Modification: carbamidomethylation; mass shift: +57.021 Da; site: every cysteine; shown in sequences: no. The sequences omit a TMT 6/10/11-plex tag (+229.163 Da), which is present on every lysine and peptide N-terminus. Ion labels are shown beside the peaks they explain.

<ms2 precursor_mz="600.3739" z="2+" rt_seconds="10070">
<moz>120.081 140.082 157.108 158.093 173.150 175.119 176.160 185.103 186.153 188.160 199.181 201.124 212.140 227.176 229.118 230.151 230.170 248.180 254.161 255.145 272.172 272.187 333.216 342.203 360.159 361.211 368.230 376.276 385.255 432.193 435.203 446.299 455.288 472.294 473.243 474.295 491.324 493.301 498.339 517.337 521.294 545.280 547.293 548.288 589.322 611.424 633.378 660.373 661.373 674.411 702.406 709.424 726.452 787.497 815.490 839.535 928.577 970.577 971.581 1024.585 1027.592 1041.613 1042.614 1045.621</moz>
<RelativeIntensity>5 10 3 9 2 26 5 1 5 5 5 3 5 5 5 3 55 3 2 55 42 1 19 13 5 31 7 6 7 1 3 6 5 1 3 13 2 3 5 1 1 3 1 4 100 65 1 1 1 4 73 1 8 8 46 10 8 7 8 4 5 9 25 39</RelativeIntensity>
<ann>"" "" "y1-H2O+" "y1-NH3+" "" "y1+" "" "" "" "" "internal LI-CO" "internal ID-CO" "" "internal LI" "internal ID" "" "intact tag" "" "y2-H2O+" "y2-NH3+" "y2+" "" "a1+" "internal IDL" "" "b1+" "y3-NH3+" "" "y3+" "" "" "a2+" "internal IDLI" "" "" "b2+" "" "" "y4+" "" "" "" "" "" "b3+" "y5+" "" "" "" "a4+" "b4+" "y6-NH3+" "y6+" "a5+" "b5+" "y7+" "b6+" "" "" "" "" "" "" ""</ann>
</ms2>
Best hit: MIDLIIPR, probability 99%
Molecular formula: C52[13C]4H99N12[15N]O13S | Monoisotopic mass: 1198.7311 Da | Source protein: Delta-1-pyrroline-5-carboxylate synthase (ALDH18A1, P54886) | Protein positions: 551-558 | Taxon: Homo sapiens | Precursor neutral mass: 1198.733 Da | Stretches of unproven order: none

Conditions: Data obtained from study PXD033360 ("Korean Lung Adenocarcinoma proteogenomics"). The sample derives from Homo sapiens. Sample conditions: material: lung tissue; clinical group: never-smoker lung adenocarcinoma without EGFR or ALK alteration; extract: tryptic peptides, high-pH reversed-phase fraction, global proteome; fraction: 24. Proteins were proteolysed with trypsin. Run on Q Exactive, fragmented with HCD.